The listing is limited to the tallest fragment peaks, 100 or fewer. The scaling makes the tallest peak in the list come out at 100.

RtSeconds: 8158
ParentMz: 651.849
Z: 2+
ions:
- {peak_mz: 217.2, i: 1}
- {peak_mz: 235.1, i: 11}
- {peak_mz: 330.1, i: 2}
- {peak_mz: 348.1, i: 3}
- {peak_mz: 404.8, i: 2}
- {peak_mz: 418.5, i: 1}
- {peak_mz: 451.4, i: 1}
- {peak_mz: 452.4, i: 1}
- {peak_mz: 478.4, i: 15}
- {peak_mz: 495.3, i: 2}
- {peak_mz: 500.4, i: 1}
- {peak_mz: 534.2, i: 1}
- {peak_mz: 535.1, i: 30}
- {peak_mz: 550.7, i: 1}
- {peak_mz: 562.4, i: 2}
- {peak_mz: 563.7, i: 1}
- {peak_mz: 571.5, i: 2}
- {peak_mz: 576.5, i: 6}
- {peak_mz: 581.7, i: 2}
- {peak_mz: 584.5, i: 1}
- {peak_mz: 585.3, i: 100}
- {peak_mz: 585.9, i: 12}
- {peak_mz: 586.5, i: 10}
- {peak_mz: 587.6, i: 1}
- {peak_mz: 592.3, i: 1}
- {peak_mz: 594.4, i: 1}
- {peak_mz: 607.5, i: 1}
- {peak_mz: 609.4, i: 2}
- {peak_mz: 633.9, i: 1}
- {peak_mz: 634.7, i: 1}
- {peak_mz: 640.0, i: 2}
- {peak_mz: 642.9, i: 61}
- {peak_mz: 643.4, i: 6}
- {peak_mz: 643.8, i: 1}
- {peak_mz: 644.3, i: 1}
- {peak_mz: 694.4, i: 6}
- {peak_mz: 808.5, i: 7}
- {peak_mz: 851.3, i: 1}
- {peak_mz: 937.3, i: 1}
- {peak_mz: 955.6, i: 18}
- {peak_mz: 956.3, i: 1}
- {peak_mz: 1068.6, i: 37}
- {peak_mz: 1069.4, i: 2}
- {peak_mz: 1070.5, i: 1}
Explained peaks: y2 (235.1), y3 (348.1), y5 (609.4), prec-H2O^2 (642.9), b3 (694.4), b4 (808.5), b5 (955.6), b6 (1068.6)
Match: (+304.21)-FEINFLTD
P(correct): 99%
Close rivals: none
Modified residues: a TMTpro tag on the N-terminus; Molecular formula: C55[13C]7H92N10[15N]2O18; Calculated monoisotopic mass: 1301.6828 Da; Bonds covered: 4 of 7; Source protein: Grifin (Grifin, Q9D1U0); Protein positions: 32-39; Organism: Mus musculus; Observed mass: 1301.683 Da; Residues whose order the peaks leave open: F1-I3, T7-D8

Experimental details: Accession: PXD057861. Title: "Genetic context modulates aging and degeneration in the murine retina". Species of origin: Mus musculus. Sample conditions: material: retina; mixed conditions: nine mouse strains at 4, 12 and 18 months, both sexes, plus pooled carrier channel. The peptides result from digestion with trypsin. The instrument was Orbitrap Eclipse, and the fragmentation method was CID. Expect fragment mass errors of up to 0.5 m/z.